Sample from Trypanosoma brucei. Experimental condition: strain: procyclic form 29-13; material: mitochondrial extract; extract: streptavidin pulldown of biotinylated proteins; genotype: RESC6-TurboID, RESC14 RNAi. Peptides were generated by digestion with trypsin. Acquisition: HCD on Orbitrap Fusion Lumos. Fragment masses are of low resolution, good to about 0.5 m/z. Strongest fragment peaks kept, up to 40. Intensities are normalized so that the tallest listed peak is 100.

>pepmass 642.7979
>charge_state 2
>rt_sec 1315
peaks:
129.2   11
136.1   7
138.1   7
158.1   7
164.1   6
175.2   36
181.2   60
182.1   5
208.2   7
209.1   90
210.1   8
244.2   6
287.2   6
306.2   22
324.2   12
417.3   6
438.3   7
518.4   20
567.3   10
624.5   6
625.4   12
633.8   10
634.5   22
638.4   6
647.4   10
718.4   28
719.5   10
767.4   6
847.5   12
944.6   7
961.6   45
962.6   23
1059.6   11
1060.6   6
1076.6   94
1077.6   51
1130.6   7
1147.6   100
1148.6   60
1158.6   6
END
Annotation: 158.1 [y1-NH3] | 175.2 [y1] | 181.2 [a2] | 209.1 [b2] | 287.2 [y2-NH3] | 306.2 [b3-H2O] | 324.2 [b3] | 417.3 [y3] | 438.3 [b4] | 518.4 [y4] | 567.3 [b5] | 633.8 [prec-H2O²⁺] | 638.4 [b6] | 647.4 [y5] | 718.4 [y6] | 719.5 [y6 iso1] | 767.4 [b7] | 847.5 [y7] | 944.6 [y8-NH3] | 961.6 [y8] | 962.6 [y8 iso1] | 1059.6 [y9-NH3] | 1060.6 [y9-NH3 iso1] | 1076.6 [y9] | 1077.6 [y9 iso1] | 1130.6 [y10-NH3] | 1147.6 [y10] | 1148.6 [y10 iso1]
Putative IDs: {"HADNEAETIER": "firm"}
Chemical formula: C51H81N17O22
Precursor error: +5.5 ppm
Explained intensity: 88%
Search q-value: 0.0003
From protein: Uncharacterized protein (Tb07.28B13.550, Q57WG6)
Position in protein: 162-172
Organism: Trypanosoma brucei
Neutral mass: 1283.581 Da
Order not fixed by the main ion series: I9-E10